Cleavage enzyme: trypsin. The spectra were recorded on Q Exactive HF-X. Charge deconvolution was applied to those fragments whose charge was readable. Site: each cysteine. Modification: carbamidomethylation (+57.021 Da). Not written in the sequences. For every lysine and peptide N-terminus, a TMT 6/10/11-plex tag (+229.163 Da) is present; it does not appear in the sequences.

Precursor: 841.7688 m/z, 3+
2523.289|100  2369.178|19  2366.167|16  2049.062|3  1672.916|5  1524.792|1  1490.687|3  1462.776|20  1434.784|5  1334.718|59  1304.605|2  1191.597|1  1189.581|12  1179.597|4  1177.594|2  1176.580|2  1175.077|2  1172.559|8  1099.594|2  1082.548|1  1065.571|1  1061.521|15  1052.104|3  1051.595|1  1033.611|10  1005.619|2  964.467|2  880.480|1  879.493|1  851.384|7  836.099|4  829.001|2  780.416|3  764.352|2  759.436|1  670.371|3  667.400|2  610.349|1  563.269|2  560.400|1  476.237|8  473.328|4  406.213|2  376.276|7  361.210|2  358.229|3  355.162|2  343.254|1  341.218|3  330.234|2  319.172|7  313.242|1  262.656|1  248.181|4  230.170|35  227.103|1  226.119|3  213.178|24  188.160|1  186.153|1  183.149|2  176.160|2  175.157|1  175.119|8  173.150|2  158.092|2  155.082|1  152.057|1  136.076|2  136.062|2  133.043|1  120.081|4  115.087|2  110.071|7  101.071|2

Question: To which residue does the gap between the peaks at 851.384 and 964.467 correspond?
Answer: Taking the difference yields 113.083, in agreement with leucine or isoleucine (L/I), residue mass 113.084.

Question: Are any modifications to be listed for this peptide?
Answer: None to report.

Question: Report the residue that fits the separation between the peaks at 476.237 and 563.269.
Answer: The distance between the peaks is 87.032, which fits the residue mass of serine (S), 87.032.

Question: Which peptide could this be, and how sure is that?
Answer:
#1 MDSLKWDQPISSTQESGR | very high

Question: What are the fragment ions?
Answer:
precursor	2523.289
b(7)	1334.718
cleaved tag	230.170
b(8)	1462.776
y(10)	1061.521
y(11)	1189.581
b(5)	1033.611
y(11)-NH3	1172.559
b(2)	476.237
y(1)	175.119
y(3)	319.172
y(8)	851.384
a(8)	1434.784
b(10)	1672.916
precursor-NH3³⁺	836.099
y(13)	1490.687
b(9)²⁺	780.416
b(1)	361.210
y(12)	1304.605
b(3)	563.269
y(1)-NH3	158.092
y(7)	764.352
y(9)	964.467
a(5)	1005.619
immonium Q	101.071
b(6)²⁺	610.349
b(11)²⁺	880.480

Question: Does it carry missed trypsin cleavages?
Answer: The count is 1, after K5.

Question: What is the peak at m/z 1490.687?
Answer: The peak at m/z 1490.687 is assigned to y(13), which represents the last 13 residues (WDQPISSTQESGR), charge 1+.